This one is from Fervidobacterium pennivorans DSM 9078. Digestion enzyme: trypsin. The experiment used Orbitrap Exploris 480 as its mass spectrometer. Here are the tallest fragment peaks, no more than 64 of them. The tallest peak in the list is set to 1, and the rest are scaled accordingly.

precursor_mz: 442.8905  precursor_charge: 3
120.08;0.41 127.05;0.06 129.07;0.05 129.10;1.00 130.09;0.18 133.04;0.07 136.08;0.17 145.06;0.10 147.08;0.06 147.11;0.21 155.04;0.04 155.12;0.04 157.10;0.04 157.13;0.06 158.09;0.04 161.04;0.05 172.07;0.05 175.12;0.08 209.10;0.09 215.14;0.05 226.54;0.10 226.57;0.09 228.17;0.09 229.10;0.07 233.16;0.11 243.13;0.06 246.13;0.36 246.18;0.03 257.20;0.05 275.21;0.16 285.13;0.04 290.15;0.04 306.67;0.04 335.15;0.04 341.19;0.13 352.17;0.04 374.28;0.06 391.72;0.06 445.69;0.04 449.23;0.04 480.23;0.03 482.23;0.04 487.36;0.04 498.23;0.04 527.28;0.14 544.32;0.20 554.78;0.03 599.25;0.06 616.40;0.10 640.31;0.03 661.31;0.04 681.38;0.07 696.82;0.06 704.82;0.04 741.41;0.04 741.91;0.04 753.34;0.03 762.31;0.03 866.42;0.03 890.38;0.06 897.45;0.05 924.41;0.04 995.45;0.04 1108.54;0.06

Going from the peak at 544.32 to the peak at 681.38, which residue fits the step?
The interval measures 137.06 and matches histidine (H), residue mass 137.06.

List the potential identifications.
C(+57.02)IGVDTHGLAQR
Reliability: high

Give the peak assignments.
133.04 is a1, 158.09 is y1-NH3, 175.12 is y1, 246.13 is a2, 341.19 is y6 2+, 391.72 is y7 2+, 449.23 is y8 2+, 527.28 is y10 2+, 544.32 is y5, 681.38 is y6, 897.45 is y8

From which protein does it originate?
2-oxoacid:ferredoxin oxidoreductase, gamma subunit (Ferpe_0302, H9UAA0), residues 34 to 45.

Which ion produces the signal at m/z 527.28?
The peak at m/z 527.28 is assigned to y10 2+, which represents the last 10 residues (GVDTHGLAQR), charge 2+.

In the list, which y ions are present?
y1, y5, y6, y7, y8 and y10.